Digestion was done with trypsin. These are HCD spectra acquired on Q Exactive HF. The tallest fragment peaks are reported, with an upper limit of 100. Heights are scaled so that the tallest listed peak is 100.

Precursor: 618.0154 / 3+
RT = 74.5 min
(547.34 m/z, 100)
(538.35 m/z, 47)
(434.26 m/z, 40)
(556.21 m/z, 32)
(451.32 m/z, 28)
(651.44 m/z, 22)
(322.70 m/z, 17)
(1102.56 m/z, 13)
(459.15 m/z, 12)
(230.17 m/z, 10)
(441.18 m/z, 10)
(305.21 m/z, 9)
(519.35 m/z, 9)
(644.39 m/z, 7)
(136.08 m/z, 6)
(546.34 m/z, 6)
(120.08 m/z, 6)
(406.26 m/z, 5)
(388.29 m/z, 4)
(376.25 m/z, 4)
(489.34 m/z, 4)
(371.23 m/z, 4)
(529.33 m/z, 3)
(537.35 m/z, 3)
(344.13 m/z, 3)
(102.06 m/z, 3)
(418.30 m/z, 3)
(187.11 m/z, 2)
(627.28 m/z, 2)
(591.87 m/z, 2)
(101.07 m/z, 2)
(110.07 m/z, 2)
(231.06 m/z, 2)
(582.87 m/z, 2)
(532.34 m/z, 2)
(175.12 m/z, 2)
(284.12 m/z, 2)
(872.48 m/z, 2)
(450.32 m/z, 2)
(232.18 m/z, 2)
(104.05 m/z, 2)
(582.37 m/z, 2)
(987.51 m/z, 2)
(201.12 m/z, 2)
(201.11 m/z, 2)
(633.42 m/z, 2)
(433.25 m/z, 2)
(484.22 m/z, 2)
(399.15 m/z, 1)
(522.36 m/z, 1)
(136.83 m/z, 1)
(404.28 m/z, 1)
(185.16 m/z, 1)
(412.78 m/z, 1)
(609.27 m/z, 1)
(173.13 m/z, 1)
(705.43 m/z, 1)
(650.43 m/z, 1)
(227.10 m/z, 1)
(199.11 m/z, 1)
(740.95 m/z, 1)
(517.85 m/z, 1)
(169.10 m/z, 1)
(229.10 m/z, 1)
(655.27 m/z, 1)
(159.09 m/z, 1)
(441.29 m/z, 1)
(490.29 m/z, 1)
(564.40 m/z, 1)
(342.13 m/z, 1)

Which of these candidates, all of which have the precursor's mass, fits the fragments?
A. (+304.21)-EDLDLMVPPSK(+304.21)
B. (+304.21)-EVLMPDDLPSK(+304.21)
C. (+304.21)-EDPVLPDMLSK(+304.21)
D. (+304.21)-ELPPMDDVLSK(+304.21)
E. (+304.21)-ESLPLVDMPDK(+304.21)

The answer is D.

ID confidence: 99%
Labelled peaks: immonium E (102.06); immonium M (104.05); LS-CO internal (173.13); PM-CO internal (201.11); LS internal (201.12); PM internal (229.10); DD internal (231.06); intact tag (305.21); PMD internal (344.13); a(1) (406.26); b(1) (434.26); PPMD internal (441.18); y(1) (451.32); PMDD internal (459.15); a(2) (519.35); b(2)-H2O (529.33); y(2) (538.35); b(2) (547.34); PPMDD internal (556.21); y(3)-H2O (633.42); b(3) (644.39); y(3) (651.44); PPMDDV internal (655.27); b(5) (872.48); b(6) (987.51)